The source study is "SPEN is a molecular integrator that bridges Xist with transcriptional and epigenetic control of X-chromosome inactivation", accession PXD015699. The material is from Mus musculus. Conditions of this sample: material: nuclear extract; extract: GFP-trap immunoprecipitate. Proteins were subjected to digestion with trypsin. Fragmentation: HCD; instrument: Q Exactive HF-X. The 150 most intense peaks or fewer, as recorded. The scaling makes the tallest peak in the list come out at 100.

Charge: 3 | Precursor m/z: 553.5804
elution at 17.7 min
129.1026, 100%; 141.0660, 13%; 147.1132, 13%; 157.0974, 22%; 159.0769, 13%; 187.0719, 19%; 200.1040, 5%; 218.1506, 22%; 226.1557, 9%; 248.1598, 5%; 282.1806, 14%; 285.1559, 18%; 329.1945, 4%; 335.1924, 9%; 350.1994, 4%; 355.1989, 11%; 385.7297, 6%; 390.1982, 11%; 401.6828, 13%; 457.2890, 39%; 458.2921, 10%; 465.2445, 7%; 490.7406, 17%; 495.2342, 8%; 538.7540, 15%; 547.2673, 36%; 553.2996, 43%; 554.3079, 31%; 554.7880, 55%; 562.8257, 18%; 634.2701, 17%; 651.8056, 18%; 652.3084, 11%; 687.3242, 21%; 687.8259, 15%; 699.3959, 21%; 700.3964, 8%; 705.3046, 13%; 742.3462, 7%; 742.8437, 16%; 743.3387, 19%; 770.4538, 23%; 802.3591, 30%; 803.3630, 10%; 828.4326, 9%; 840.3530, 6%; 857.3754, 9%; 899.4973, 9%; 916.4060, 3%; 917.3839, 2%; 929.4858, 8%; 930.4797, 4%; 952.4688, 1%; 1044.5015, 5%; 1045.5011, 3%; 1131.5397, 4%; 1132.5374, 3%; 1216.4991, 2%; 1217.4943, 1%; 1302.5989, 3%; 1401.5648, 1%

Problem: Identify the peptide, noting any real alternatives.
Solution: ADAGKDANNPAEN(deam)GDAK
Confidence: 0.98

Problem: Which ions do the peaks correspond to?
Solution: 129.10 y1-H2O, 147.11 y1, 159.08 a2, 187.07 b2, 218.15 y2, 390.20 y4, 401.68 y8++, 634.27 y6, 705.30 y7, 743.34 b8, 802.36 y8, 803.36 y8 isotope, 840.35 b9-NH3, 857.38 b9, 916.41 y9, 1216.50 y12, 1217.49 y12 isotope